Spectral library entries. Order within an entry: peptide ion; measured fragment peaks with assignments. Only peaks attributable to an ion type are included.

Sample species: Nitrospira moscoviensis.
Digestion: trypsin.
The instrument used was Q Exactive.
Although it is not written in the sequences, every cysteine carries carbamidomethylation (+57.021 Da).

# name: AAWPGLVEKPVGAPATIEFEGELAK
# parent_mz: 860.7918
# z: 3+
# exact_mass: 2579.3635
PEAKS
200.14 -- 21 (y2-H2O)
218.15 -- 35 (y2)
226.12 -- 10 (int GAP)
228.13 -- 8 (int VGA)
240.13 -- 49 (int APA)
252.13 -- 24 (int PAT-H2O)
254.15 -- 12 (int PVG)
268.16 -- 100 (int PGL)
270.14 -- 31 (int PAT)
300.15 -- 11 (int GEL)
325.19 -- 32 (int PVGA)
329.16 -- 26 (b3)
331.23 -- 23 (y3)
367.23 -- 48 (int PGLV)
397.21 -- 10 (y7^2)
426.21 -- 9 (b4)
463.18 -- 8 (int EFEG)
496.27 -- 39 (int PGLVE)
517.29 -- 53 (y5)
624.37 -- 49 (int PGLVEK)
643.84 -- 18 (y12-H2O^2)
646.34 -- 25 (y6)
652.84 -- 16 (y12^2)
793.40 -- 58 (y7)
878.97 -- 9 (y17^2)
904.44 -- 14 (y8-H2O)
922.45 -- 66 (y8)
1035.53 -- 37 (y9)
1126.60 -- 21 (y22^2)
1136.57 -- 46 (y10)
1205.67 -- 9 (b12)
1207.62 -- 17 (y11)
1304.66 -- 73 (y12)
1432.72 -- 24 (y14)
1628.84 -- 65 (y16)
//
Certainty: high

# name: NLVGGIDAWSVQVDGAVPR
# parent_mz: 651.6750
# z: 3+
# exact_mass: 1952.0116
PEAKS
158.09 -- 2 (y1-NH3)
159.09 -- 32 (W immonium)
159.11 -- 12 (int SV-CO)
169.10 -- 3 (int SV-H2O)
173.05 -- 2 (int DG)
175.12 -- 14 (y1)
187.11 -- 8 (int SV)
200.14 -- 98 (a2)
210.12 -- 2 (b2-H2O)
211.11 -- 7 (b2-NH3)
214.12 -- 4 (int VGG)
228.13 -- 62 (b2)
244.09 -- 8 (int DGA)
255.14 -- 29 (y2-NH3)
258.12 -- 4 (int AW)
268.16 -- 8 (int AVP)
272.17 -- 48 (y2)
286.14 -- 4 (int GID)
297.15 -- 4 (int SVQ-H2O)
299.21 -- 7 (a3)
309.19 -- 6 (b3-H2O)
310.17 -- 6 (b3-NH3)
315.16 -- 6 (int SVQ)
325.19 -- 3 (int GAVP)
327.20 -- 34 (b3)
343.16 -- 16 (int QVD)
354.21 -- 2 (y3-NH3)
371.24 -- 14 (y3)
373.15 -- 2 (int DAW)
412.22 -- 12 (y8-H2O^2)
424.22 -- 4 (b5-NH3)
441.25 -- 2 (b5)
499.30 -- 100 (y5)
526.33 -- 2 (a6)
537.30 -- 3 (b6-NH3)
554.32 -- 3 (b6)
614.32 -- 65 (y6)
695.37 -- 3 (y7-H2O)
713.39 -- 48 (y7)
723.36 -- 5 (b8-NH3)
740.39 -- 4 (b8)
823.44 -- 7 (y8-H2O)
824.43 -- 13 (y8-NH3)
841.45 -- 44 (y8)
926.47 -- 2 (b9)
940.52 -- 16 (y9)
995.49 -- 5 (b10-H2O)
1010.53 -- 4 (y10-NH3)
1013.50 -- 4 (b10)
1027.55 -- 26 (y10)
1213.63 -- 8 (y11)
1284.65 -- 3 (y12)
1399.68 -- 3 (y13)
//
Certainty: high

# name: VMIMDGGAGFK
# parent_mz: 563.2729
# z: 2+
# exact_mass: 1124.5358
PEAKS
84.08 -- 18 (K-NH3 immonium)
86.10 -- 83 (L/I immonium)
88.04 -- 2 (D immonium)
101.07 -- 6 (int GA-CO)
104.05 -- 21 (M immonium)
120.08 -- 14 (F immonium)
129.07 -- 3 (int GA)
129.10 -- 33 (y1-H2O)
130.09 -- 8 (y1-NH3)
147.11 -- 17 (y1)
203.12 -- 100 (a2)
217.14 -- 31 (int MI-CO)
231.11 -- 55 (b2)
243.11 -- 3 (int GGAG)
245.13 -- 6 (int MI)
247.07 -- 3 (int MD)
276.17 -- 2 (y2-H2O)
294.18 -- 9 (y2)
301.11 -- 4 (int DGGA)
344.20 -- 4 (b3)
351.20 -- 16 (y3)
422.24 -- 8 (y4)
479.26 -- 6 (y5)
536.28 -- 33 (y6)
633.30 -- 3 (y7-H2O)
651.31 -- 31 (y7)
782.35 -- 36 (y8)
895.43 -- 25 (y9)
//
Certainty: high

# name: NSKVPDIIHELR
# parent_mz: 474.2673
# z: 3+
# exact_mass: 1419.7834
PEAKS
102.06 -- 13 (E immonium)
110.07 -- 100 (H immonium)
112.09 -- 7 (R-NH3 immonium)
174.09 -- 12 (a2)
175.12 -- 77 (y1)
277.65 -- 47 (y4^2)
288.20 -- 21 (y2)
326.17 -- 21 (int PDI)
417.24 -- 26 (y3)
429.24 -- 14 (b4)
496.78 -- 52 (y8^2)
554.30 -- 59 (y4)
667.39 -- 15 (y5)
780.46 -- 16 (y6)
895.50 -- 9 (y7)
992.53 -- 18 (y8)
//
Certainty: high